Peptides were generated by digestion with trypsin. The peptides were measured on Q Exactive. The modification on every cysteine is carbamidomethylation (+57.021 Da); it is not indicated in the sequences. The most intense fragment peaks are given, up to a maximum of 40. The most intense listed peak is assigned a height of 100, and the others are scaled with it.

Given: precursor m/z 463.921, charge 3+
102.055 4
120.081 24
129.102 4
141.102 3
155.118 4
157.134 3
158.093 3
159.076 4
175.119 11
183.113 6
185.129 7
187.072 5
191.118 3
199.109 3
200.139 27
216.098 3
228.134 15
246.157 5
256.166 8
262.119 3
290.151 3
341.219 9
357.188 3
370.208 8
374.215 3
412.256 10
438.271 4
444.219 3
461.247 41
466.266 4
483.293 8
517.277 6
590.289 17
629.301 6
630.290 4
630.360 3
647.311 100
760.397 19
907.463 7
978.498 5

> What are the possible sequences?
NIIAAFIGESQAR (prob. 0.99)

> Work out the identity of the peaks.
E immonium 102.055
F immonium 120.081
int. IA-CO 157.134
y1-NH3+ 158.093
int. GE-CO 159.076
y1+ 175.119
int. IA 185.129
int. GE 187.072
a2+ 200.139
int. SQ 216.098
b2+ 228.134
y2+ 246.157
int. IAA 256.166
int. AAF 290.151
b3+ 341.219
y3-NH3+ 357.188
y3+ 374.215
b4+ 412.256
y4-NH3+ 444.219
y4+ 461.247
b5-NH3+ 466.266
b5+ 483.293
y5+ 590.289
y6-H2O+ 629.301
y6-NH3+ 630.290
b6+ 630.360
y6+ 647.311
y7+ 760.397
y8+ 907.463
y9+ 978.498

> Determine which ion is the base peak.
m/z 647.311 is y6+: the last 6 residues (GESQAR), charge 1+.